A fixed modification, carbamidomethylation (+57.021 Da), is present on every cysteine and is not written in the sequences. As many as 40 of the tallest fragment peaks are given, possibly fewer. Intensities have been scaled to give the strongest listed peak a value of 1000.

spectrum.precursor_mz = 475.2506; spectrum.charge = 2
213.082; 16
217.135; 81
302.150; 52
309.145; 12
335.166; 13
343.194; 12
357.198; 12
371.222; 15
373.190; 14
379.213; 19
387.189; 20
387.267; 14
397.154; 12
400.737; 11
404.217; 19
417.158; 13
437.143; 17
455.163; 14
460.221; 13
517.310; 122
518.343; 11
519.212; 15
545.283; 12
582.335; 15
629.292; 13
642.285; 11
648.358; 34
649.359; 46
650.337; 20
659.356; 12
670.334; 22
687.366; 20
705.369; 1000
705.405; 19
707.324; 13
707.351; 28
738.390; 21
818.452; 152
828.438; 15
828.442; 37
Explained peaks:
m/z 217.135: a2
m/z 302.150: b3
m/z 343.194: internal IQT
m/z 373.190: internal MIQ
m/z 404.217: y3
m/z 517.310: y4
m/z 648.358: y5
m/z 687.366: y6-H2O
m/z 705.369: y6
m/z 818.452: y7
Putative peptide: MIGMIQTR 0.90
Calculated monoisotopic mass: 948.4885 Da
Precursor neutral mass: 948.487 Da
Order taken from the database: Q6-R8

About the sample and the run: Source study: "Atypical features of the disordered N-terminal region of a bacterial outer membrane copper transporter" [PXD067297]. The sample was sourced from Caulobacter vibrioides NA1000. Sample details: strain: NA1000; medium: PYE. Peptides were generated by digestion with trypsin. Recorded on timsTOF Pro.